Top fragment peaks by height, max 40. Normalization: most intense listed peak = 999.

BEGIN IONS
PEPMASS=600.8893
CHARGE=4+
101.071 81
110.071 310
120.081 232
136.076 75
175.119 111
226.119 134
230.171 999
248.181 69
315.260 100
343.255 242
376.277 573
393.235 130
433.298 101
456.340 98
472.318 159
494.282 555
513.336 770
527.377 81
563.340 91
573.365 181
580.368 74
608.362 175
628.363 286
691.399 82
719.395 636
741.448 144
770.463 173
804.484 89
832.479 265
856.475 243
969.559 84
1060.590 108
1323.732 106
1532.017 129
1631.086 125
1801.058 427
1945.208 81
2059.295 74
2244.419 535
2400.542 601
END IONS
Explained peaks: 376.28 = y1 +K[TMT6plex], 1532.02 = y7, 1631.09 = y8 +V, 1945.21 = y11 +AQD, 343.26 = b1 +[TMT6plex]-I, 456.34 = b2 +L, 527.38 = b3 +A, 770.46 = b5 +QD, 315.26 = a1, 2400.54 = precursor, 101.07 = imm(Q), 230.17 = cleaved tag
Candidate peptides:
#1 [TMT6plex]-ILAQDVAQLK[TMT6plex]EK[TMT6plex]K[TMT6plex]	firm
Elemental formula: C98[13C]16H198N22[15N]4O28
Matched intensity: 34%
Cleavages seen: 6 of 12
From protein: Chromosome-associated kinesin KIF4A (KIF4A, O95239)
Residues: 773-785
Protein's organism: Homo sapiens
Order not fixed by the main ion series: Q4-D5, A7-K12

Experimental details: The sample analysed here came from Homo sapiens. Sample details: strain: iPSC line with NKX2-1 GFP and SFTPC tdTomato reporters; material: iPSC-derived alveolar epithelial type 2 cells; genotype: doxycycline-inducible KRAS G12D in AAVS1; extract: whole proteome; tmt mix: doxycycline vs vehicle. Proteolysis: trypsin. The spectra were recorded on Q Exactive HF-X. Charge deconvolution was applied to those fragments whose charge was readable.